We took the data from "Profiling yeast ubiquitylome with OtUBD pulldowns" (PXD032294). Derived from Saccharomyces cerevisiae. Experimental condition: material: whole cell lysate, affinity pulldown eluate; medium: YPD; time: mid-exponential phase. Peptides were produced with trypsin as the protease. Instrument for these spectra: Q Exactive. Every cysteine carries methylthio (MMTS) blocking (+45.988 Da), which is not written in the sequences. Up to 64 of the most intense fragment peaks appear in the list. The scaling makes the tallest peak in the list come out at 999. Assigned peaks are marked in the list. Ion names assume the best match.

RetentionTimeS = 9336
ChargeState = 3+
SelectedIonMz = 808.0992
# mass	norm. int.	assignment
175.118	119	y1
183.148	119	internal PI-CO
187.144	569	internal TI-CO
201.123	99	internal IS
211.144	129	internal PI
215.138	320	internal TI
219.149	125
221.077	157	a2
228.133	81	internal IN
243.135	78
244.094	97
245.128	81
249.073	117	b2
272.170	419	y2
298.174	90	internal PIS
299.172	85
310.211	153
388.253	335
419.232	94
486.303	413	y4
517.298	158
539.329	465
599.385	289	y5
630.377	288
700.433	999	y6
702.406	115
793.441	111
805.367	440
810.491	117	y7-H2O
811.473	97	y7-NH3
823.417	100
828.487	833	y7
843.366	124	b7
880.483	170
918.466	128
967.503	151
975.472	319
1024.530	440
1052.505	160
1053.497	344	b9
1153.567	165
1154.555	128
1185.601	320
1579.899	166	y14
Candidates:
#1 VCWSAIHPISINNLQTITIPR | 0.90
Monoisotopic mass: 2421.2661 Da | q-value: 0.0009 | Protein: GPI mannosyltransferase 2 subunit PGA1 (PGA1, P53896) | Residues: 99-119 | Species: Saccharomyces cerevisiae | Neutral mass: 2421.276 Da | Residues whose order the peaks leave open: V1-C2, W3-H7, P8-I9, S10-L14, T18-I19